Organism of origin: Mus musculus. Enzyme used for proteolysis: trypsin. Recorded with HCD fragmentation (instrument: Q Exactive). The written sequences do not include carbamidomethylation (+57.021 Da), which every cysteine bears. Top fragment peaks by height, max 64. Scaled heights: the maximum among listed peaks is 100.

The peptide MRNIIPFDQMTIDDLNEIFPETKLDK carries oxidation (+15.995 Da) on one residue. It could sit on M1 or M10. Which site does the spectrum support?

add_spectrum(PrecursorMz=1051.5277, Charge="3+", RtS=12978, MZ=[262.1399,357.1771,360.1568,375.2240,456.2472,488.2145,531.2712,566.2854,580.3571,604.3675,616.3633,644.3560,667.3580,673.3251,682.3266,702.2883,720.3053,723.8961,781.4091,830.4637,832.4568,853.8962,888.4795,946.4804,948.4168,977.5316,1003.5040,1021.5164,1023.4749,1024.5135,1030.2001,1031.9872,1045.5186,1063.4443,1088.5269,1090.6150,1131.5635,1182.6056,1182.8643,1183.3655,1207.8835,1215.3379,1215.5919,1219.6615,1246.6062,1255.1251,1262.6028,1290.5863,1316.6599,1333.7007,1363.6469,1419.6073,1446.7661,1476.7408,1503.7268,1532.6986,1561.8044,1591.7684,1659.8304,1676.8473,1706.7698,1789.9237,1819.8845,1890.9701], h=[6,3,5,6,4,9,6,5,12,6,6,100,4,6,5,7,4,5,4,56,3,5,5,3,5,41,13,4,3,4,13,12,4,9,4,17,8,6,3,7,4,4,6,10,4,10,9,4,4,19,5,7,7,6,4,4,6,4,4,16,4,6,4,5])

M1 carries the modification: M[Oxidation]RNIIPFDQMTIDDLNEIFPETKLDK. b5 at 644.3560, b8 at 1003.5040 and b9 at 1131.5635 can be matched with the modification on M1, but not with it on M10.

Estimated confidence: 0.99
Identified fragments: b5 at 644.3560 | y7 at 830.4637 | y8 at 977.5316 | y11 at 1333.7007 | y9 at 1090.6150 | y14 at 1676.8473 | b8 at 1003.5040 | precursor-CH4SO+++ at 1030.2001 | b17++ at 1031.9872 | b5-CH4SO at 580.3571 | y10 at 1219.6615 | PFDQ internal at 488.2145 | b10 at 1262.6028 | b9 at 1131.5635 | y13 at 1561.8044 | b4 at 531.2712 | y15 at 1789.9237 | y3 at 375.2240 | y2 at 262.1399 | b12 at 1476.7408 | y5 at 604.3675 | a5 at 616.3633 | b11-H2O++ at 673.3251 | y16 at 1890.9701 | PFD internal at 360.1568 | y12++ at 723.8961 | b9++ at 566.2854 | b11 at 1363.6469 | b14++ at 853.8962 | b7 at 888.4795 | b11++ at 682.3266 | y21-NH3++ at 1246.6062 | PETK internal at 456.2472 | PFDQMT internal at 720.3053 | y13++ at 781.4091 | b15 at 1819.8845 | y11++ at 667.3580 | precursor-H2O+++ at 1045.5186 | b18++ at 1088.5269 | b13 at 1591.7684 | b25++ at 1503.7268 | b17-NH3++ at 1023.4749 | LNE internal at 357.1771